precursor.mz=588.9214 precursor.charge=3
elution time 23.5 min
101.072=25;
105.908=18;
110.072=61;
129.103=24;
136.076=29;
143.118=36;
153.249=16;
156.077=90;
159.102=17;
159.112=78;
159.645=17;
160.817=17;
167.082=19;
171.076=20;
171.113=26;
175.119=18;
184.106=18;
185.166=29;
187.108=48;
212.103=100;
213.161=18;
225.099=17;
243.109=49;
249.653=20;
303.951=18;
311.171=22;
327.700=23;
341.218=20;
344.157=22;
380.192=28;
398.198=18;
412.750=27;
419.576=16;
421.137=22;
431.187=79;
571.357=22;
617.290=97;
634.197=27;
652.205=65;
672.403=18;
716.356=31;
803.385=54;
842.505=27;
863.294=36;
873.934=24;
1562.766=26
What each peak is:
156.077,y1 +H
243.109,y2 +S
344.157,y3 +T
431.187,y4 +S
617.290,y6 +SV
716.356,y7 +V
803.385,y8 +S
421.137,b4
652.205,b6 +C(+57.02)A
863.294,b8 +PN
225.099,y2-H2O
171.076,b2-CH4SO
634.197,b6-H2O
159.112,int. VS-CO
184.106,int. PN-CO
187.108,int. VS
212.103,int. PN
311.171,int. PNV
110.072,H immonium
First choice: M(+15.99)SGEC(+57.02)APNVSVSVSTSH
ID confidence: almost certain
Alternative assignments: none
Mods: oxidation on M1 and carbamidomethylation on C5
Calculated mass: 1763.7454 Da
Precursor mass error: -1.7 ppm
Cleavages seen: 10 of 16
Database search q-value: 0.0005
Protein: Keratin, type II cytoskeletal 1 (KRT1, P04264)
Order taken from the database: M1-E4, C5-A6, P7-N8, S12-V13

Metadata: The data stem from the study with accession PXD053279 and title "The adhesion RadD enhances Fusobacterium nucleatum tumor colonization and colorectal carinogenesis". The biological material was derived from Homo sapiens. Surface biotinylated F. nucleatum membrane proteins were bound to streptavidin agarose and incubated with HCT116 membrane proteins. Eluates were reduced, alkylated and trypsin digested, then analysed on a Q Exactive HF. The sample: strain: HCT116 (prey membrane proteins); material: streptavidin pull-down eluate; genotype: wild type F. nucleatum bait; treatment: bait: biotinylated F. nucleatum membrane proteins. Peptides were produced with trypsin as the protease. The instrument in this experiment was Q Exactive HF; ions were fragmented by HCD.